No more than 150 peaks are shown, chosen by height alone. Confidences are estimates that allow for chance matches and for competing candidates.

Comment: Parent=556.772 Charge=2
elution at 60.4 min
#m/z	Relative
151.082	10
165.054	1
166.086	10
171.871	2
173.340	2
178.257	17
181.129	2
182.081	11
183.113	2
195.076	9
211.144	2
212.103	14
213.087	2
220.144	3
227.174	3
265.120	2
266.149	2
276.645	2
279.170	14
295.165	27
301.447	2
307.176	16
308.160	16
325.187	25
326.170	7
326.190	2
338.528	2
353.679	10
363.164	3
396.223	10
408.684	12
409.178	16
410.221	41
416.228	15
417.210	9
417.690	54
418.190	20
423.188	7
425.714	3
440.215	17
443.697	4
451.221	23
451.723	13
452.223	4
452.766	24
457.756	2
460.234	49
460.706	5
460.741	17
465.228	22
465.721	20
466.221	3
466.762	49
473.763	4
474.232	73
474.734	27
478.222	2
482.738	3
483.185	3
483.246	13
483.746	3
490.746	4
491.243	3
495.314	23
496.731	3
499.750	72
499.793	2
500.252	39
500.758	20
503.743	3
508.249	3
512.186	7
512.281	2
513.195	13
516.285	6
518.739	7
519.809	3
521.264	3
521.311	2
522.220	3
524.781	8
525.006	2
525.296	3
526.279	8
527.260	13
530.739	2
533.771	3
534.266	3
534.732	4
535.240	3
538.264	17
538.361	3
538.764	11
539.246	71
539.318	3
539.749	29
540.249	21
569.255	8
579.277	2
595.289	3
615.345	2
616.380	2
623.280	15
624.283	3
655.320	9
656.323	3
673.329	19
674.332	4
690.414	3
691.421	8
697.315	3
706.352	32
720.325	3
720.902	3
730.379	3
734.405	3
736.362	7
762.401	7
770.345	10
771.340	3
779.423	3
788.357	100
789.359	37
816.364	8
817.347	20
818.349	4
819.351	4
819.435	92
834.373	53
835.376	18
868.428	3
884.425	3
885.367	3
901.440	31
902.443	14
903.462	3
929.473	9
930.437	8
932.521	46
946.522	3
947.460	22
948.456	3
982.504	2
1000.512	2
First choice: NPLDEQHIF
Probability correct: 0.99
PTMs: none
Intensity explained: 53%
Cleavages seen: 8 of 8
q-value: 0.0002
Organism: Homo sapiens
Measured neutral mass: 1111.529 Da
Peaks accounted for: 166.086 -> y1, 195.076 -> b2-17, 211.144 -> internal PL, 212.103 -> b2, 279.170 -> y2, 307.176 -> b3-18, 308.160 -> b3-17, 325.187 -> b3, 326.170 -> internal PLD, 326.190 -> b3+i, 408.684 -> b7-18(2+), 409.178 -> b7-17(2+), 416.228 -> y3, 417.690 -> b7(2+), 418.190 -> b7(2+)+i, 423.188 -> b4-17, 440.215 -> b4, 451.221 -> y7(2+), 451.723 -> y7(2+)+i, 452.223 -> y7(2+)+2i, 465.228 -> b8-18(2+), 465.721 -> b8-17(2+), 466.221 -> b8-17(2+)+i, 474.232 -> b8(2+), 474.734 -> b8(2+)+i, 490.746 -> y8-18(2+), 491.243 -> y8-18(2+)+i, 499.750 -> y8(2+), 500.252 -> y8(2+)+i, 500.758 -> y8(2+)+2i, 508.249 -> internal EQHI, 526.279 -> y4-18, 527.260 -> y4-17, 569.255 -> b5, 655.320 -> y5-18, 656.323 -> y5-18+i, 673.329 -> y5, 674.332 -> y5+i, 697.315 -> b6, 770.345 -> y6-18, 788.357 -> y6, 789.359 -> y6+i, 816.364 -> b7-18, 817.347 -> b7-17, 818.349 -> b7-17+i, 819.351 -> b7-17+2i, 834.373 -> b7, 835.376 -> b7+i, 901.440 -> y7, 902.443 -> y7+i, 930.437 -> b8-17, 947.460 -> b8, 948.456 -> b8+i

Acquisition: Source species: Homo sapiens. Sample conditions: material: brain tumor tissue; clinical group: medulloblastoma; extract: HLA class I immunoprecipitation (W6/32). Digestion: none; peptides measured without protease treatment. Acquired on Orbitrap Fusion Lumos with CID.